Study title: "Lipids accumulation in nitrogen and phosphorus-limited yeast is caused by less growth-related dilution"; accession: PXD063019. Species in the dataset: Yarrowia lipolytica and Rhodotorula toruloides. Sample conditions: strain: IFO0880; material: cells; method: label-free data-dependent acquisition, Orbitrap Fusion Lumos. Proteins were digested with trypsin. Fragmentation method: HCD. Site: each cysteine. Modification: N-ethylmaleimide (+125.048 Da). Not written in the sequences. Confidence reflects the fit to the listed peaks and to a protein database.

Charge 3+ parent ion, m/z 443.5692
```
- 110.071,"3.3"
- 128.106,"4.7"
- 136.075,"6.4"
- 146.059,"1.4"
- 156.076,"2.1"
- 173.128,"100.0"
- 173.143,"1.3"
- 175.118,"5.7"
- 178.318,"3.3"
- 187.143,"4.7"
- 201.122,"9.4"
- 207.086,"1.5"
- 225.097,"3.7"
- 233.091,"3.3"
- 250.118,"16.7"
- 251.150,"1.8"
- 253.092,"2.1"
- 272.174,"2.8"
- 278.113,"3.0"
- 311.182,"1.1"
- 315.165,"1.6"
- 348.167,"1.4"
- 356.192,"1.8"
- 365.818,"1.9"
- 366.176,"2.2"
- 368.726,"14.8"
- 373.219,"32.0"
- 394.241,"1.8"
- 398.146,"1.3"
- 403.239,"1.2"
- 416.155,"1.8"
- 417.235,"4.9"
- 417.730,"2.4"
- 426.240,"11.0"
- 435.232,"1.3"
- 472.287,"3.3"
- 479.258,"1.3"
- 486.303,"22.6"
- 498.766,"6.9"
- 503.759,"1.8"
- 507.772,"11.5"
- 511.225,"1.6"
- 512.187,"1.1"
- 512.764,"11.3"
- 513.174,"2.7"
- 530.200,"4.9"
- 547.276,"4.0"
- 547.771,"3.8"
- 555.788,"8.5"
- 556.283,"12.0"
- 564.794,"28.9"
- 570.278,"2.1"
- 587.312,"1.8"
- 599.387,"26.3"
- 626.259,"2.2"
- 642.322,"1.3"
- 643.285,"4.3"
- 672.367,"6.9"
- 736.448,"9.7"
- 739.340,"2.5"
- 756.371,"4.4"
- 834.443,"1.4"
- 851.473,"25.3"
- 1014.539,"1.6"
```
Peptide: SINYN(+0.98)HLLPTR
Probability: 99%
Share of listed intensity explained: 81%
Backbone bonds with an ion: 8 of 10
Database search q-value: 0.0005
Neutral mass: 1327.686 Da
Residues the ladder does not order: S1-I2, P9-T10
Fragment matches:
* 175.118 = y1
* 373.219 = y3
* 486.303 = y4
* 599.387 = y5
* 736.448 = y6
* 368.726 = y6++
* 851.473 = y7
* 426.240 = y7++
* 1014.539 = y8
* 507.772 = y8++
* 564.794 = y9++
* 201.122 = b2
* 315.165 = b3
* 356.192 = y3-NH3
* 834.443 = y7-NH3
* 417.235 = y7-H2O++
* 417.730 = y7-NH3++
* 498.766 = y8-H2O++
* 555.788 = y9-H2O++
* 556.283 = y9-NH3++
* 173.128 = a2
* 225.097 = internal N(+0.98)H-CO
* 250.118 = internal NY-CO
* 251.150 = internal HL
* 253.092 = internal N(+0.98)H
* 278.113 = internal NY
* 366.176 = internal N(+0.98)HL
* 416.155 = internal YN(+0.98)H
* 479.258 = internal N(+0.98)HLL
* 530.200 = internal NYN(+0.98)H
* 110.071 = Imm-H
* 136.075 = Imm-Y